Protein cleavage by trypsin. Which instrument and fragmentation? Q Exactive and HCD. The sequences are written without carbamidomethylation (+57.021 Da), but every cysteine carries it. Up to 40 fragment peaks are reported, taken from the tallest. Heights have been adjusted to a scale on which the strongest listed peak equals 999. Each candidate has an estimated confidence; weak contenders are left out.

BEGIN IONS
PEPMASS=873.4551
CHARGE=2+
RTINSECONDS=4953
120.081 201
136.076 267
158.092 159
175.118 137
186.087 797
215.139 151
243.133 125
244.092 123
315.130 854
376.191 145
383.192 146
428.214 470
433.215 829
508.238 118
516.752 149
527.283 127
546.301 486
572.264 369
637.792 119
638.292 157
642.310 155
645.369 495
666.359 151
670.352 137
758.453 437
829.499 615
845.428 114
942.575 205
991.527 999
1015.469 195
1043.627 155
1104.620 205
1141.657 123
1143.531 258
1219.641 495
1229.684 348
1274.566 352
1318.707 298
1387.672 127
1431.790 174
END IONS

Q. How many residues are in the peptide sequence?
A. Residues: 15.

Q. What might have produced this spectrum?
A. NAELVDIPEVFQMLK (prob. 90%)

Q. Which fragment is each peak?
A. 666.359 [y5]; 991.527 [y8]; 1104.620 [y9]; 1219.641 [y10]; 1318.707 [y11]; 1431.790 [y12]; 186.087 [b2]; 315.130 [b3]; 428.214 [b4]; 527.283 [b5]; 642.310 [b6]; 158.092 [a2]; 215.139 [EL-CO internal]; 243.133 [EL internal]; 120.081 [imm(F)]

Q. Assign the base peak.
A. That's y8 at m/z 991.527, in other words the last 8 residues (PEVFQMLK), charge 1+.

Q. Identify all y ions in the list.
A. y5, y8, y9, y10, y11 and y12.